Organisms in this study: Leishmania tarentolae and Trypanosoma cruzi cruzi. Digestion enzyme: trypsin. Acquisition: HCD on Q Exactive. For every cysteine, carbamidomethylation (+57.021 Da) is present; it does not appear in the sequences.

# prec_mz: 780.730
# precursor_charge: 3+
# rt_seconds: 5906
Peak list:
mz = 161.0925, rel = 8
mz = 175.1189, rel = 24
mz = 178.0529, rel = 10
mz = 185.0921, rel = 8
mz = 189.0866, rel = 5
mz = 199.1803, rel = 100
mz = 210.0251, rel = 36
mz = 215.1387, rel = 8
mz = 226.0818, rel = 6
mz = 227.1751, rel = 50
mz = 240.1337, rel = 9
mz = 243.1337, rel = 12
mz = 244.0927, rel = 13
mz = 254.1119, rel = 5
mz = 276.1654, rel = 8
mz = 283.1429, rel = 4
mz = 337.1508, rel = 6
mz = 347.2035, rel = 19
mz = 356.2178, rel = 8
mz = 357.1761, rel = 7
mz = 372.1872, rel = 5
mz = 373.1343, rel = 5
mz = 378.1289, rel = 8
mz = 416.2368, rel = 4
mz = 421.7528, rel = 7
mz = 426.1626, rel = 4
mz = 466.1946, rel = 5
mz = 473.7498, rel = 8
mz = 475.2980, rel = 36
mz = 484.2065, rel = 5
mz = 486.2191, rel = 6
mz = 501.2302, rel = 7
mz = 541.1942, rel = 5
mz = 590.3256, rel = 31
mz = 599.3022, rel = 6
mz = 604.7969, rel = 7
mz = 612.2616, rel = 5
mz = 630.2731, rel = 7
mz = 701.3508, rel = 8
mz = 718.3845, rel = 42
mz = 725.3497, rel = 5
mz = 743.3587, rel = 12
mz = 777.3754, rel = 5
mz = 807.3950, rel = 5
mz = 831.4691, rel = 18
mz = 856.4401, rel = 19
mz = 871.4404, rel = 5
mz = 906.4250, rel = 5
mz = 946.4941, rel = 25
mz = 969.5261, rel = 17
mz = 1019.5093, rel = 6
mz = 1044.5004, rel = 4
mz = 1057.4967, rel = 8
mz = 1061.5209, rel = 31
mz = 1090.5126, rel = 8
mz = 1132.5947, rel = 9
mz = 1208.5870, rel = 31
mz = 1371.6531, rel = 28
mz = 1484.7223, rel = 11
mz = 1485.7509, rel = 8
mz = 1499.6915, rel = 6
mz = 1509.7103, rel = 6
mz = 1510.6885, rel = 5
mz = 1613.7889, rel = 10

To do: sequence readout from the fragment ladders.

In neutral form, the 3+ precursor at m/z 780.730 has a mass of 2339.168 Da.

y fragments, read from the C-terminus, starting with one water and one proton (19.018):
y1 175.1189: +156.1011 = R
y2 276.1654: +101.0465 = T
y3 347.2035: +71.0381 = A
y4 475.2980: +128.0945 = K
y5 590.3256: +115.0276 = D
y6 718.3845: +128.0589 = Q
y7 831.4691: +113.0846 = L/I
y8 946.4941: +115.0250 = D
y9 1061.5209: +115.0268 = D
y10 1208.5870: +147.0661 = F
y11 1371.6531: +163.0661 = Y
y13 1613.7889: +242.1358 = possibly E + L/I, or K + N
Last y ion to MH+: 726.39 = a gap that this step does not resolve

b series, read from the N-terminus, beginning at a proton (1.007):
b2 227.1751: +226.1678 = a mass that would fit L/I + L/I
b3 356.2178: +129.0427 = E
b5 599.3022: +243.0844 = possibly D + Q, or E + N, or G + W
b7 856.4401: +257.1379 = possibly E + K, or R + T
b8 969.5261: +113.0860 = L/I
b9 1132.5947: +163.0686 = Y
b(n) 1509.7103: +377.1156 = a gap that this step does not resolve

Given the precursor mass, the b ion at 599.3022 and the y ion at 1613.7889 break bonds that are 128.09 apart: K
Given the precursor mass, the b ion at 856.4401 and the y ion at 1613.7889 break bonds that are 129.05 apart: E

Putting the steps together: <226.1678>E<243.0844>KELYFDDLQDKATR. This is not a full sequence. Mass does not tell L from I, so L stands for either.

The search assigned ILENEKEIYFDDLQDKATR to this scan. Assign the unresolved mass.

IL weighs 226.168, for the gap of 226.1678.
NE weighs 243.086, for the gap of 243.0844.
Total: 2339.165 Da calculated, 2339.168 Da from the precursor.

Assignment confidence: almost certain, 99%
Assigned peaks: y1 at 175.1189, a2 at 199.1803, LE-CO internal at 215.1387, EN-H2O internal at 226.0818, b2 at 227.1751, LE internal at 243.1337, EN internal at 244.0927, y2 at 276.1654, y3 at 347.2035, b3 at 356.2178, LEN internal at 357.1761, NEK internal at 372.1872, ENE internal at 373.1343, FDD internal at 378.1289, y7++ at 416.2368, YFD internal at 426.1626, y8++ at 473.7498, y4 at 475.2980, LENE internal at 486.2191, ENEK internal at 501.2302, YFDD internal at 541.1942, y5 at 590.3256, b5 at 599.3022, y10++ at 604.7969, y6-NH3 at 701.3508, y6 at 718.3845, y13++ at 807.3950, y7 at 831.4691, b7 at 856.4401, y14++ at 871.4404, y8 at 946.4941, b8 at 969.5261, y9-NH3 at 1044.5004, y17++ at 1057.4967, y9 at 1061.5209, b9 at 1132.5947, y10 at 1208.5870, y11 at 1371.6531, b12 at 1509.7103, y13 at 1613.7889